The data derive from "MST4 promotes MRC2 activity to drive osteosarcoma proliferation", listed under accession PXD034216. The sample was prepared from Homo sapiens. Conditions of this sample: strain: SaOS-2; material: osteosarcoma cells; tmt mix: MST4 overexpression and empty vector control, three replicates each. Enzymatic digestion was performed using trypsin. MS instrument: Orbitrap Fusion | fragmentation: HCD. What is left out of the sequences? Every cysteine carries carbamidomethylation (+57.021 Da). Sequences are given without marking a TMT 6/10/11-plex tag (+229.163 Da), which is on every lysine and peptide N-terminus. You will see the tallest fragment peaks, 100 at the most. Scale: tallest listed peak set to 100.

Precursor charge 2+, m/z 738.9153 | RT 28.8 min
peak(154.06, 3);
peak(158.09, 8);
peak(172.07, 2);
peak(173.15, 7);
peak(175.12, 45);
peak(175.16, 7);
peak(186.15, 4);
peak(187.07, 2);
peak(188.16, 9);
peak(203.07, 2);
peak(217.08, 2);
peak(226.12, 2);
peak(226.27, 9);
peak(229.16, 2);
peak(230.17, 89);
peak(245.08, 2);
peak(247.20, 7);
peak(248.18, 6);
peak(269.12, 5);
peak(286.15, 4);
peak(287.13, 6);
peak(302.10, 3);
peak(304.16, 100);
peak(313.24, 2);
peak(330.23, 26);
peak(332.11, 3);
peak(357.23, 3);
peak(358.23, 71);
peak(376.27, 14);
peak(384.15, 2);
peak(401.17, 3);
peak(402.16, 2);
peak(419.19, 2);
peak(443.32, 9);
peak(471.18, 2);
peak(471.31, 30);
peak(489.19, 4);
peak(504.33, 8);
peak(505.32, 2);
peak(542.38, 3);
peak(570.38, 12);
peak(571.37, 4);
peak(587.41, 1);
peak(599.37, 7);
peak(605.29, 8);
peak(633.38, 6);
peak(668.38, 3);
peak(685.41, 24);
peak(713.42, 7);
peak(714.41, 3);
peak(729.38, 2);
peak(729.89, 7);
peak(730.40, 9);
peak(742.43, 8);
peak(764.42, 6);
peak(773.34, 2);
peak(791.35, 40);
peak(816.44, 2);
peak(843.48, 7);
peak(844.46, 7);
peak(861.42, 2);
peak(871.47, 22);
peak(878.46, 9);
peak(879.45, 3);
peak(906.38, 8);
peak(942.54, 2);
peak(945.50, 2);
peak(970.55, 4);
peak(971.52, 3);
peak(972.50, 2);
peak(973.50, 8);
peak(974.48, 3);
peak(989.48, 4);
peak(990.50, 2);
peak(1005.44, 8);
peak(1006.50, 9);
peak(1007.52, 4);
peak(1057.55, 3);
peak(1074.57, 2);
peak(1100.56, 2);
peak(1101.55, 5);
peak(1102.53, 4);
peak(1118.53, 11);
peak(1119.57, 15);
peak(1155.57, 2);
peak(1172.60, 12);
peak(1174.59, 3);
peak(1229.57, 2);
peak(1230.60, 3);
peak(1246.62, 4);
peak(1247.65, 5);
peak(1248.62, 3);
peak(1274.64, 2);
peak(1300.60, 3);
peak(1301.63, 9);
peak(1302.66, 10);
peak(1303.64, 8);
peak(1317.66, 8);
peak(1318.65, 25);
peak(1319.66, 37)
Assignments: 376.27 is y1, 504.33 is y2, 633.38 is y3, 764.42 is y4, 878.46 is y5, 1006.50 is y6, 358.23 is b1, 471.31 is b2, 599.37 is b3, 713.42 is b4, 844.46 is b5, 973.50 is b6, 1101.55 is b7, 861.42 is y5-NH3, 989.48 is y6-NH3, 330.23 is a1, 443.32 is a2, 571.37 is a3, 945.50 is a6, 730.40 is precursor-NH3 2+, 230.17 is tag ion
Suggested sequence: QIQNMEQK
Confidence in the match: confident
Could also be: none in contention
Mods: only the fixed ones
Molecular formula: C57[13C]8H111N15[15N]2O19S
Mass error: -0.8 ppm
Explained intensity: 35%
Bond coverage: 7 of 7